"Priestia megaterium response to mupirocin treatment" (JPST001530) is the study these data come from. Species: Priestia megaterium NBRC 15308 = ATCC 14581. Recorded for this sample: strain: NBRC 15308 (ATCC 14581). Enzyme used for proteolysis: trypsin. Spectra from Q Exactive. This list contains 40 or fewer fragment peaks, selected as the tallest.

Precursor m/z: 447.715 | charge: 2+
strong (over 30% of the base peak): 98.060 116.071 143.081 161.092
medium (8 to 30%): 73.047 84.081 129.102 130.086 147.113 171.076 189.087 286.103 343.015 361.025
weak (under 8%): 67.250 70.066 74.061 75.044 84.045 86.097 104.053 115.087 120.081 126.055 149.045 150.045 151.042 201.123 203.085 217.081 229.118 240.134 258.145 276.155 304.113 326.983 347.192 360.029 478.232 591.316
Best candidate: STDLMAEK
Probability correct: 99%
PTMs: none | Molecular formula: C36H63N9O15S | Theoretical neutral mass: 893.4164 Da | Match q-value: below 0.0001 | Protein: Large ribosomal subunit protein uL23 (rplW, A0A0B6ANY5) | Residues: 17-24
Fragment assignments: a2 (161.092), b2 (189.087), b2-H2O (171.076), y1-H2O (129.102), imm(K-NH3) (84.081), y1-NH3 (130.086), y1 (147.113), b3-H2O (286.103), imm(L/I) (86.097), y3 (347.192), imm(T) (74.061), y2-H2O (258.145), y4 (478.232), imm(M) (104.053), y2 (276.155), b3 (304.113), imm(E-H2O) (84.045), y5 (591.316)